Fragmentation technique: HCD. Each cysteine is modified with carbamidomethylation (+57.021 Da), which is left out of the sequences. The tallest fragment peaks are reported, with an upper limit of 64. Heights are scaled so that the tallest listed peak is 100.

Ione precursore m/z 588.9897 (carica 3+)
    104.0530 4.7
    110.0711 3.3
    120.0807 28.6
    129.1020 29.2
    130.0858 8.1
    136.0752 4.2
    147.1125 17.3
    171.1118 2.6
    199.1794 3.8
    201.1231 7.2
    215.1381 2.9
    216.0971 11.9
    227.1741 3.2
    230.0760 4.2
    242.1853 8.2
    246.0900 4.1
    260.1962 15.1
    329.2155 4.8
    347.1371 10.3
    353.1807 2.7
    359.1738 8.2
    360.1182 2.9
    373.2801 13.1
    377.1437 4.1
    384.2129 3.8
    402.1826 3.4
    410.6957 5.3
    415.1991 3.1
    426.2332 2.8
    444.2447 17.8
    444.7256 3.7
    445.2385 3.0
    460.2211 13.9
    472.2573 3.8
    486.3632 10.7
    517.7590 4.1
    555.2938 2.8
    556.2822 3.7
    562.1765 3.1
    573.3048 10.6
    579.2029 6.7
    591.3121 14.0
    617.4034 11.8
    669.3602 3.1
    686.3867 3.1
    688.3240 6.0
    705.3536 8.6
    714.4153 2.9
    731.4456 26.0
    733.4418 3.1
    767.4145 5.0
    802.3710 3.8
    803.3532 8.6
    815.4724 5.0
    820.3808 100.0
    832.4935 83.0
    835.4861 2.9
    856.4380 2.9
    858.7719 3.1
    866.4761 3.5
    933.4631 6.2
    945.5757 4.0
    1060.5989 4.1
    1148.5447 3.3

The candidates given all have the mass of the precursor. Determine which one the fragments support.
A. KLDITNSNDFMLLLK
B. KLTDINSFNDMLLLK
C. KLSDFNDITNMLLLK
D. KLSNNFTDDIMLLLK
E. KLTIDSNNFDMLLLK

Best fit: C

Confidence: 99%
Fragment annotation:
m/z 104.0530: imm(M)
m/z 120.0807: imm(F)
m/z 129.1020: y1-H2O
m/z 130.0858: y1-NH3
m/z 147.1125: y1
m/z 199.1794: internal LL-CO
m/z 201.1231: internal LS
m/z 215.1381: internal IT
m/z 216.0971: internal TN
m/z 227.1741: internal LL
m/z 230.0760: internal ND
m/z 242.1853: b2
m/z 246.0900: internal NM
m/z 260.1962: y2
m/z 329.2155: b3
m/z 347.1371: internal TNM
m/z 353.1807: b6++
m/z 359.1738: internal NML
m/z 373.2801: y3
m/z 377.1437: internal DFN
m/z 402.1826: b7-NH3++
m/z 410.6957: b7++
m/z 426.2332: b4-H2O
m/z 444.2447: b4
m/z 460.2211: internal ITNM
m/z 472.2573: internal NMLL
m/z 486.3632: y4
m/z 517.7590: b9++
m/z 573.3048: b5-H2O
m/z 591.3121: b5
m/z 617.4034: y5
m/z 688.3240: b6-NH3
m/z 705.3536: b6
m/z 714.4153: y6-NH3
m/z 731.4456: y6
m/z 802.3710: b7-H2O
m/z 803.3532: b7-NH3
m/z 815.4724: y7-NH3
m/z 820.3808: b7
m/z 832.4935: y7
m/z 933.4631: b8
m/z 945.5757: y8
m/z 1060.5989: y9
m/z 1148.5447: b10